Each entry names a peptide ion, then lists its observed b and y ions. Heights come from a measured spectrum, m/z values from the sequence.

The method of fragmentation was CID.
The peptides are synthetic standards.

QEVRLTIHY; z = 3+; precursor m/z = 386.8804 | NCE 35
182.081:714 (y1) | 258.108:143 (b2) | 401.732:856 (y6(2+)) | 432.224:714 (y3) | 451.266:571 (y7(2+)) | 489.280:999 (b8(2+)) | 533.272:285 (y4)

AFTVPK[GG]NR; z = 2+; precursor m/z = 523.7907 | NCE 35
219.113:50 (b2) | 289.162:10 (y2) | 314.680:170 (y4(2+)) | 320.160:130 (b3) | 364.214:70 (y5(2+)) | 414.738:160 (y6(2+)) | 419.229:140 (b4) | 488.272:50 (y7(2+))
531.300:10 (y3) | 628.353:999 (y4) | 727.421:90 (y5) | 828.469:110 (y6)

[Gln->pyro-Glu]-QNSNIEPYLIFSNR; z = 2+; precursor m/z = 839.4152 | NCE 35
289.162:10 (y2) | 313.114:10 (b3) | 376.194:70 (y3) | 427.157:110 (b4) | 505.277:10 (y8(2+)) | 523.262:609 (y4) | 540.241:589 (b5) | 636.346:200 (y5)
669.284:380 (b6) | 683.362:30 (y11(2+)) | 726.878:60 (y12(2+)) | 749.430:100 (y6) | 766.337:20 (b7) | 783.899:40 (y13(2+)) | 912.494:20 (y7) | 929.400:80 (b8)
1009.547:999 (y8) | 1042.484:160 (b9) | 1138.589:589 (y9) | 1155.568:400 (b10) | 1251.673:20 (y10) | 1302.636:80 (b11) | 1389.668:10 (b12)

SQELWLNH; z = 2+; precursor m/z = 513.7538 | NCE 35
156.077:293 (y1) | 216.098:67 (b2) | 270.120:40 (y2) | 285.145:40 (y4(2+)) | 341.687:27 (y5(2+)) | 345.140:373 (b3) | 383.204:40 (y3) | 406.208:320 (y6(2+))
458.225:360 (b4) | 470.238:67 (y7(2+)) | 569.283:999 (y4) | 682.367:453 (y5) | 757.388:27 (b6) | 811.410:27 (y6) | 871.431:386 (b7)

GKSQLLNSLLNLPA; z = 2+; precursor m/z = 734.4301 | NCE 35
300.192:50 (y3) | 371.216:30 (b7(2+)) | 401.214:20 (b4) | 414.235:40 (y4) | 514.298:60 (b5) | 527.319:60 (y5) | 527.816:30 (b10(2+)) | 584.838:120 (b11(2+))
627.382:260 (b6) | 640.403:310 (y6) | 689.906:969 (b13(2+)) | 705.919:90 (y13(2+)) | 727.435:20 (y7) | 741.425:40 (b7) | 828.457:30 (b8) | 841.478:80 (y8)
941.541:80 (b9) | 954.562:40 (y9) | 1054.625:160 (b10) | 1067.646:30 (y10) | 1168.668:150 (b11) | 1195.704:30 (y11) | 1281.753:999 (b12) | 1282.737:719 (y12)

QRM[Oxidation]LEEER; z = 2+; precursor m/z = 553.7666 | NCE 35
175.119:33 (y1) | 304.162:200 (y2) | 432.202:33 (b3) | 433.204:50 (y3) | 489.737:50 (y7(2+)) | 545.286:999 (b4) | 674.329:33 (b5) | 675.331:17 (y5)
803.372:150 (b6) | 932.414:33 (b7) | 978.467:200 (y7)

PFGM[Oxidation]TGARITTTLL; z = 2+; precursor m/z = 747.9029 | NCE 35
245.128:111 (b2) | 302.150:55 (b3) | 346.234:37 (y3) | 417.700:74 (b8(2+)) | 447.281:74 (y4) | 449.185:111 (b4) | 474.242:74 (b9(2+)) | 524.766:240 (b10(2+))
548.329:55 (y5) | 550.233:55 (b5) | 575.290:296 (b11(2+)) | 597.332:37 (y11(2+)) | 607.254:19 (b6) | 625.842:999 (y12(2+)) | 661.413:55 (y6) | 678.292:74 (b7)
682.356:906 (b13(2+)) | 699.376:55 (y13(2+)) | 817.514:166 (y7) | 834.393:296 (b8) | 888.551:74 (y8) | 945.573:185 (y9) | 947.477:426 (b9) | 1046.620:204 (y10)
1048.524:389 (b10) | 1149.572:185 (b11) | 1193.656:55 (y11) | 1250.677:481 (y12) | 1363.704:37 (b13) | 1397.746:37 (y13)

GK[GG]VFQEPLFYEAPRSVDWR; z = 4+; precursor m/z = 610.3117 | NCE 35
300.167:20 (b2) | 337.685:20 (b5(2+)) | 361.198:80 (y2) | 399.235:50 (b3) | 402.206:110 (b6(2+)) | 450.732:40 (b7(2+)) | 458.243:30 (y7(2+)) | 476.225:110 (y3)
493.762:50 (y8(2+)) | 507.274:140 (b8(2+)) | 513.597:10 (y12(3+)) | 546.303:999 (b4) | 558.283:120 (y9(2+)) | 575.294:10 (y4) | 580.809:110 (b9(2+)) | 588.962:70 (y14(3+))
592.974:10 (b14(3+)) | 631.648:10 (y15(3+)) | 639.815:310 (y10(2+)) | 662.326:20 (y5) | 674.362:50 (b5) | 680.671:70 (y16(3+)) | 693.350:40 (b17(3+)) | 713.349:290 (y11(2+))
713.693:270 (y17(3+)) | 726.862:30 (b11(2+)) | 762.380:20 (b12(2+)) | 769.891:100 (y12(2+)) | 794.406:20 (y18(3+)) | 803.405:190 (b6) | 810.906:10 (b13(2+)) | 818.427:430 (y6)
882.939:50 (y14(2+)) | 1013.541:30 (b8)

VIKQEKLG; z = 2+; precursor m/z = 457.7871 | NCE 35
189.123:140 (y2) | 213.160:230 (b2) | 223.634:20 (y4(2+)) | 235.160:460 (b4(2+)) | 299.682:30 (b5(2+)) | 317.218:80 (y3) | 341.255:60 (b3) | 351.711:999 (y6(2+))
363.729:40 (b6(2+)) | 408.253:430 (y7(2+)) | 420.271:809 (b7(2+)) | 446.261:549 (y4) | 469.313:60 (b4) | 574.320:300 (y5) | 598.356:110 (b5) | 702.414:859 (y6)
726.451:230 (b6) | 815.499:30 (y7)

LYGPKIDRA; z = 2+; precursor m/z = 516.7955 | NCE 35
246.156:150 (y2) | 277.155:80 (b2) | 301.685:50 (y5(2+)) | 334.176:70 (b3) | 350.211:110 (y6(2+)) | 361.183:110 (y3) | 378.722:999 (y7(2+)) | 460.253:659 (y8(2+))
472.272:210 (b8(2+)) | 474.267:170 (y4) | 559.324:20 (b5) | 602.362:60 (y5) | 672.408:30 (b6) | 699.415:180 (y6) | 756.436:480 (y7) | 787.435:130 (b7)
919.500:20 (y8)

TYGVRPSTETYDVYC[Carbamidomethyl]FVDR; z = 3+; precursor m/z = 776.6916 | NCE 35
265.118:40 (b2) | 289.158:40 (b5(2+)) | 290.146:100 (y2) | 322.140:50 (b3) | 348.660:40 (y5(2+)) | 381.201:10 (b7(2+)) | 389.214:80 (y3) | 421.208:30 (b4)
430.192:120 (y6(2+)) | 431.725:10 (b8(2+)) | 479.726:60 (y7(2+)) | 496.246:50 (b9(2+)) | 536.283:280 (y4) | 537.240:130 (y8(2+)) | 546.770:120 (b10(2+)) | 577.309:110 (b5)
618.771:70 (y9(2+)) | 628.301:150 (b11(2+)) | 669.295:110 (y10(2+)) | 674.362:20 (b6) | 685.815:669 (b12(2+)) | 696.313:689 (y5) | 733.816:70 (y11(2+)) | 735.349:589 (b13(2+))
761.394:130 (b7) | 784.340:20 (y12(2+)) | 816.881:370 (b14(2+)) | 859.377:999 (y6) | 862.442:50 (b8) | 876.383:110 (y14(2+)) | 896.896:220 (b15(2+)) | 954.433:90 (y15(2+))
958.445:180 (y7) | 970.430:190 (b16(2+)) | 991.484:70 (b9) | 1003.967:30 (y16(2+)) | 1019.964:450 (b17(2+)) | 1032.478:529 (y17(2+)) | 1073.472:350 (y8) | 1077.478:180 (b18(2+))
1092.532:90 (b10) | 1236.535:40 (y9) | 1255.595:50 (b11) | 1370.622:70 (b12) | 1469.691:90 (b13) | 1632.754:10 (b14)

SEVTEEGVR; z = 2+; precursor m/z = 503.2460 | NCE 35
175.119:60 (y1) | 217.082:699 (b2) | 274.187:50 (y2) | 316.150:300 (b3) | 331.209:200 (y3) | 395.209:190 (y7(2+)) | 417.198:140 (b4) | 459.730:30 (y8(2+))
460.251:250 (y4) | 546.241:80 (b5) | 589.294:290 (y5) | 675.283:90 (b6) | 690.342:949 (y6) | 732.305:30 (b7) | 789.410:999 (y7) | 831.373:80 (b8)

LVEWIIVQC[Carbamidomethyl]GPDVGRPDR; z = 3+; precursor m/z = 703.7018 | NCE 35
213.160:50 (b2) | 272.154:10 (y4(2+)) | 300.664:40 (y5(2+)) | 342.202:60 (b3) | 350.198:40 (y6(2+)) | 387.199:30 (y3) | 456.238:90 (y8(2+)) | 484.749:160 (y9(2+))
528.282:140 (b4) | 543.300:20 (y4) | 564.764:200 (y10(2+)) | 600.321:20 (y5) | 628.794:220 (y11(2+)) | 641.366:210 (b5) | 678.328:410 (y12(2+)) | 734.870:739 (y13(2+))
754.450:90 (b6) | 791.412:450 (y14(2+)) | 814.417:10 (y7) | 853.518:80 (b7) | 861.953:10 (b15(2+)) | 884.452:440 (y15(2+)) | 911.469:30 (y8) | 948.973:999 (y16(2+))
967.993:20 (b17(2+)) | 968.491:30 (y9) | 981.577:60 (b8) | 998.507:60 (y17(2+)) | 1141.607:40 (b9) | 1198.629:30 (b10)